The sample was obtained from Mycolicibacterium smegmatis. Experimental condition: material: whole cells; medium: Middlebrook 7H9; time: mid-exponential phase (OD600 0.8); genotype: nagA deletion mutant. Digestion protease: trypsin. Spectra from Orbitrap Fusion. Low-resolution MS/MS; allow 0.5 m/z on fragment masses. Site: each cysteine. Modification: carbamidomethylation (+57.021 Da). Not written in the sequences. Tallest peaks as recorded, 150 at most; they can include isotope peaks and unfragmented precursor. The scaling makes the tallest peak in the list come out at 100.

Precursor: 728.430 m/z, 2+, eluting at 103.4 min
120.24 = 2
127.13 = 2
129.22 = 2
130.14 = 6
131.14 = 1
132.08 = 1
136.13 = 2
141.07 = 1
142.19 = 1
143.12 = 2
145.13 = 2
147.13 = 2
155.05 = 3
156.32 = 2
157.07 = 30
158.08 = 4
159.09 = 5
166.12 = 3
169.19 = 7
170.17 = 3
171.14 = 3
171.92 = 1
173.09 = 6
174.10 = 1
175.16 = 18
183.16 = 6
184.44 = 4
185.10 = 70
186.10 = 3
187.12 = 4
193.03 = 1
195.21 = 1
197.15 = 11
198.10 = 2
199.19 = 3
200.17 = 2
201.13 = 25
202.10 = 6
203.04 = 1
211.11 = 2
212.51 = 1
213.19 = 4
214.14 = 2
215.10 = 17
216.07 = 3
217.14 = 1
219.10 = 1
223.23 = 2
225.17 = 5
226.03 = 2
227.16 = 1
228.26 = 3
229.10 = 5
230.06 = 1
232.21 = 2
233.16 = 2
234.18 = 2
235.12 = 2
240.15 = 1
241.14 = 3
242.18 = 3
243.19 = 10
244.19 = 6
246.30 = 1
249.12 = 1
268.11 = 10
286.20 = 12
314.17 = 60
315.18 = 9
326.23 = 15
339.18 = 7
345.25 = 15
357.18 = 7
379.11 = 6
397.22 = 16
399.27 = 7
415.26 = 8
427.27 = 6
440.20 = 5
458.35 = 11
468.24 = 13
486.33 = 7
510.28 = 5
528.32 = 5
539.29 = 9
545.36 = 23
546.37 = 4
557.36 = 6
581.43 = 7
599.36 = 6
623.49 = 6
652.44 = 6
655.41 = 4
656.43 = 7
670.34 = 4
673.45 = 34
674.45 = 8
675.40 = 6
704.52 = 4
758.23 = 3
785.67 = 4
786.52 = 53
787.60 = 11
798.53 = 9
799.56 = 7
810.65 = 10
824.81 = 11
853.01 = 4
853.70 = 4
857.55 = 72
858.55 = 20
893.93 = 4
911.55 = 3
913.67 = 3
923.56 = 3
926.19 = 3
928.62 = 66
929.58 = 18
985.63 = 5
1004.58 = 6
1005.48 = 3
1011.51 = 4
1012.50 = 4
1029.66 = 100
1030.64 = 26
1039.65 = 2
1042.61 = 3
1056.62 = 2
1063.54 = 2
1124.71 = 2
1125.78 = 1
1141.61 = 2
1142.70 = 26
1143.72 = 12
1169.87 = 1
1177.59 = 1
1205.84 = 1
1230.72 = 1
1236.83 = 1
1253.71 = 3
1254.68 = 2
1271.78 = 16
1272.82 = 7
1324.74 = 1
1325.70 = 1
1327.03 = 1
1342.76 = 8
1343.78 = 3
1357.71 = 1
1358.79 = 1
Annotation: 175.16 -> y(1), 345.25 -> y(3), 458.35 -> y(4), 545.36 -> y(5), 673.45 -> y(6), 786.52 -> y(7), 857.55 -> y(8), 928.62 -> y(9), 1029.66 -> y(10), 1142.70 -> y(11), 1271.78 -> y(12), 1342.76 -> y(13), 185.10 -> b(2), 314.17 -> b(3), 427.27 -> b(4), 599.36 -> b(6), 670.34 -> b(7), 655.41 -> y(6)-H2O, 656.43 -> y(6)-NH3, 510.28 -> b(5)-H2O, 581.43 -> b(6)-H2O, 652.44 -> b(7)-H2O, 157.07 -> a(2), 286.20 -> a(3), 399.27 -> a(4), 546.37 -> y(5) iso1, 674.45 -> y(6) iso1, 787.60 -> y(7) iso1, 858.55 -> y(8) iso1, 929.58 -> y(9) iso1, 1030.64 -> y(10) iso1, 1143.72 -> y(11) iso1, 1272.82 -> y(12) iso1, 1343.78 -> y(13) iso1
Ranked matches:
1. IAELTAALQSLGLR - 99%
Modified residues: none; Formula: C64H114N18O20; Calculated mass: 1454.8457 Da; Backbone bonds with an ion: 12 of 13; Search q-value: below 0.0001; Neutral mass: 1454.845 Da; Order not shown by the fragments: G12-L13